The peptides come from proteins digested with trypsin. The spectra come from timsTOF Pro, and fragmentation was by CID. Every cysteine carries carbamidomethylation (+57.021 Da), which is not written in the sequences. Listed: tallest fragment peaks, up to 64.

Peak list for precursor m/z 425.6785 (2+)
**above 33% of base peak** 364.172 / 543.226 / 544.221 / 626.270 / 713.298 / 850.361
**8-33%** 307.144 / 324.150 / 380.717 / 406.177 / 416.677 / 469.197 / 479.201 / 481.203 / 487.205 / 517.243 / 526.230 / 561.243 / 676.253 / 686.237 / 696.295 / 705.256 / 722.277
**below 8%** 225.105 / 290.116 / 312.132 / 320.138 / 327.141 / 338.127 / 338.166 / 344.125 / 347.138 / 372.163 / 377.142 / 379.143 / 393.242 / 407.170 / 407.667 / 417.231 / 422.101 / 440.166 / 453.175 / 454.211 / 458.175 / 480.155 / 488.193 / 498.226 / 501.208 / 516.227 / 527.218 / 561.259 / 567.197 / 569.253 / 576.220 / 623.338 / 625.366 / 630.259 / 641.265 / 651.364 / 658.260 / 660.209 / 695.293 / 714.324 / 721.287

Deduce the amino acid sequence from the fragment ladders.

Since the precursor at m/z 425.6785 has charge 2+, its neutral mass is 849.342 Da.

Starting from water plus a proton (19.018), the y series reads from the C-terminus:
y2 307.144: +288.126 = maybe C(+57.02) + K; order not shown
y3 364.172: +57.028 = G
y4 479.201: +115.029 = D
y5 626.270: +147.069 = F
y6 713.298: +87.028 = S
Mass difference, last y ion to MH+: 137.05 = H

For the b series, read from the N-terminus and start from a proton (1.007):
b2 225.105: +224.098 = maybe H + S; order not shown
b3 372.163: +147.058 = F
b4 487.205: +115.042 = D
b5 544.221: +57.016 = G
What is left from the last b ion to MH+ less water: 288.12 = maybe C(+57.02) + K; order not shown

From these steps alone: HSFDG[288.126].

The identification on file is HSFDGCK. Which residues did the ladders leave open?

- C(+57.02)K: calculated 288.126, observed 288.126
The peptide's calculated mass is 849.344 Da.

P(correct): 99%
Assignments:
m/z 307.144: y2
m/z 364.172: y3
m/z 479.201: y4
m/z 626.270: y5
m/z 713.298: y6
m/z 225.105: b2
m/z 372.163: b3
m/z 487.205: b4
m/z 544.221: b5
m/z 290.116: y2-17
m/z 347.138: y3-17
m/z 695.293: y6-18
m/z 469.197: b4-18
m/z 686.237: b6-18
m/z 516.227: a5
m/z 416.677: prec-18^2
m/z 850.361: prec